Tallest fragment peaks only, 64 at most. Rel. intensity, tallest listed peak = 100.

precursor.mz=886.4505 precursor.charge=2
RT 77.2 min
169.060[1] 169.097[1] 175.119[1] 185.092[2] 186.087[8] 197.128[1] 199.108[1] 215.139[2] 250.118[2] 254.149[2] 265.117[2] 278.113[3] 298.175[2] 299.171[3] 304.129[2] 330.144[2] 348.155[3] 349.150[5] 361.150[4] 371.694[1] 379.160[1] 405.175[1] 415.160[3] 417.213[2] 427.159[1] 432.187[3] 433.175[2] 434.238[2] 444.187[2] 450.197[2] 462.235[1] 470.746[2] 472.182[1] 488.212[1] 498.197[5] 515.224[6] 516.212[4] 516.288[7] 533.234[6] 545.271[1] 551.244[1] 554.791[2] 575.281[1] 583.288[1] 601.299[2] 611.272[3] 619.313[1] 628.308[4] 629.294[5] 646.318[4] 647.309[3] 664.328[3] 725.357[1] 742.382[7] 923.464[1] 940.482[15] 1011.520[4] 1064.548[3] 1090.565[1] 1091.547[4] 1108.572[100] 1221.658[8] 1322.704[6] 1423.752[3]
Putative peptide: ANYTTLPAPTPEGGLNR, probability 99%
Formula: C77H122N22O26; Calculated monoisotopic mass: 1770.8901 Da; Mass error: -2.0 ppm; Share of listed intensity explained: 78%; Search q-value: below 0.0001; Protein match: RNA polymerase sigma factor RpoH (rpoH-2, Q5LTK5); Precursor neutral mass: 1770.886 Da
What each peak is: 169.060 b2-NH3, 169.097 int. PA, 175.119 y1, 186.087 b2, 197.128 int. TL-H2O, 199.108 int. PT, 215.139 int. TL, 250.118 int. NY-CO, 265.117 int. YT, 278.113 int. NY, 349.150 b3, 361.150 int. NYT-H2O, 379.160 int. NYT, 432.187 b4-H2O, 433.175 b4-NH3, 450.197 b4, 462.235 y9-NH3^2, 470.746 y9^2, 516.288 y5, 533.234 b5-H2O, 551.244 b5, 554.791 y11^2, 628.308 y6-NH3, 646.318 b6-H2O, 647.309 b6-NH3, 664.328 b6, 725.357 y7-NH3, 742.382 y7, 923.464 y9-NH3, 940.482 y9, 1011.520 y10, 1090.565 y11-H2O, 1091.547 y11-NH3, 1108.572 y11, 1221.658 y12, 1322.704 y13, 1423.752 y14

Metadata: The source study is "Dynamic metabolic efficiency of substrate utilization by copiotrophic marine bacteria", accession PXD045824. The study covers Alteromonas macleodii and Ruegeria pomeroyi DSS-3. Conditions of this sample: strain: DSS-3; material: cells; medium: acetate. Proteolysis: trypsin. Measurements were performed with Orbitrap Fusion as the instrument.